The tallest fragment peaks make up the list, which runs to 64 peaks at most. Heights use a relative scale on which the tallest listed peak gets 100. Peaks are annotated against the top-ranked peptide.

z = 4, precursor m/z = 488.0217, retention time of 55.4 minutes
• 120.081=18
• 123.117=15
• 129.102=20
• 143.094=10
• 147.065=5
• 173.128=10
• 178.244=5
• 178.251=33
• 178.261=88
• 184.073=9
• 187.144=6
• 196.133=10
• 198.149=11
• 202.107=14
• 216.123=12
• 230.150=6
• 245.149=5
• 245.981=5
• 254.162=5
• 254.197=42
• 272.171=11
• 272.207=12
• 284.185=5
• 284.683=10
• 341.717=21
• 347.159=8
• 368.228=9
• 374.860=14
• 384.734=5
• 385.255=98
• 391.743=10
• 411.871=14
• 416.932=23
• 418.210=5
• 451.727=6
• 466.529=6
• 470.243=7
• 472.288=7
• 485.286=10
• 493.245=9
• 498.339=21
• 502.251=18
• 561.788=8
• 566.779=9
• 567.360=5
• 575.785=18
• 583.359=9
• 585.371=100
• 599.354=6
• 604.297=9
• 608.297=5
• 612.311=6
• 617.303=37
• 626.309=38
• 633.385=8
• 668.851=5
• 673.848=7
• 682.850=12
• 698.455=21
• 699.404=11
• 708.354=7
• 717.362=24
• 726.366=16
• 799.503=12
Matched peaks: 385.255 is y3 +PRL, 498.339 is y4 +L, 585.371 is y5 +S, 698.455 is y6 +L, 799.503 is y7 +T, 230.150 is b2 +TK, 451.727 is b7 2+, 502.251 is b8 2+ +T, 575.785 is b9 2+ +F, 626.309 is b10 2+ +T, 682.850 is b11 2+ +L, 726.366 is b12 2+ +S, 368.228 is y3-NH3, 567.360 is y5-H2O, 284.185 is y5-H2O 2+, 391.743 is y7-NH3 2+, 493.245 is b8-H2O 2+, 566.779 is b9-H2O 2+, 617.303 is b10-H2O 2+, 673.848 is b11-H2O 2+, 717.362 is b12-H2O 2+, 254.162 is int(PR), 120.081 is Imm-F
Interpretation: TKDTYRHTFTLSLPRL
Match confidence: 0.99
Calculated mass: 1948.0530 Da
Precursor mass error: +2.4 ppm
Intensity explained: 49%
Backbone bonds with an ion: 8 of 15
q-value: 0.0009
Observed mass: 1948.058 Da

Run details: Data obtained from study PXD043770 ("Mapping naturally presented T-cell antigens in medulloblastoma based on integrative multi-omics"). Organism(s): Homo sapiens. Experimental condition: material: brain tumor tissue; clinical group: medulloblastoma; extract: HLA class II immunoprecipitation (Tü39 and L243). Prep note: protease digestion skipped. Measured on Orbitrap Fusion Lumos (HCD).